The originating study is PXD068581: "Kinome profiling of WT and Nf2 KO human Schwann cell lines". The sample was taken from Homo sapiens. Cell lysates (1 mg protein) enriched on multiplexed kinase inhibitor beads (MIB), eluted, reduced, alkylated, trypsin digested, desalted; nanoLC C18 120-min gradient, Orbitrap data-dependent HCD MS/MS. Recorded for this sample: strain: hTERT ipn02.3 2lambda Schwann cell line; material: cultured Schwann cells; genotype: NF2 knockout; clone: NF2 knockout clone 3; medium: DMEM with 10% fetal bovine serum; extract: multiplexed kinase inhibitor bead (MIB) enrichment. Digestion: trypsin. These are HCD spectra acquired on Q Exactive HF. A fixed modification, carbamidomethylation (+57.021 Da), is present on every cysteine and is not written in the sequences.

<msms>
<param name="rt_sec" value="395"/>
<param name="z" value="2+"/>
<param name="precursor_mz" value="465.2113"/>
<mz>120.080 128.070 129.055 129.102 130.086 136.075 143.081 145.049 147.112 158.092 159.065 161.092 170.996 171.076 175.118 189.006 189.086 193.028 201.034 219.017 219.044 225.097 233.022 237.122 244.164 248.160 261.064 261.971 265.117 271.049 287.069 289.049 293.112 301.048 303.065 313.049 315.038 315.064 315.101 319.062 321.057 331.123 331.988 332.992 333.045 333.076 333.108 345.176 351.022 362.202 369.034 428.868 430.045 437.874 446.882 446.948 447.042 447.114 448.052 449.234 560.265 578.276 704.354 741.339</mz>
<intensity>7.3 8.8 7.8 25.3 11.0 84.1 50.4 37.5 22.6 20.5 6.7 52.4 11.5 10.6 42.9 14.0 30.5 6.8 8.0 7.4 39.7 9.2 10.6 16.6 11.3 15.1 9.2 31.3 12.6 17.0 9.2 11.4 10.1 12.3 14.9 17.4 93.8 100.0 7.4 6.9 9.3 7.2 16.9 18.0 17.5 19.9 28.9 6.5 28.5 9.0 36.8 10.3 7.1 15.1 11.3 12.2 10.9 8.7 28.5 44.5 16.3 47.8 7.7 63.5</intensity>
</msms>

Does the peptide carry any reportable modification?
No.

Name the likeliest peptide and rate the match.
STYESNTK
Match probability: 0.99
Alternative assignments: nothing close

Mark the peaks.
136.075 = immonium Y; 741.339 = y6; 161.092 = a2; 578.276 = y5; 449.234 = y4; 189.086 = b2; 129.102 = y1-H2O; 147.112 = y1; 560.265 = y5-H2O; 248.160 = y2; 130.086 = y1-NH3; 171.076 = b2-H2O; 362.202 = y3; 331.123 = ESN internal; 345.176 = y3-NH3

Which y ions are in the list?
y1, y2, y3, y4, y5 and y6.

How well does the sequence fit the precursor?
Against the calculated m/z of 465.2142, the error is -6.2 ppm.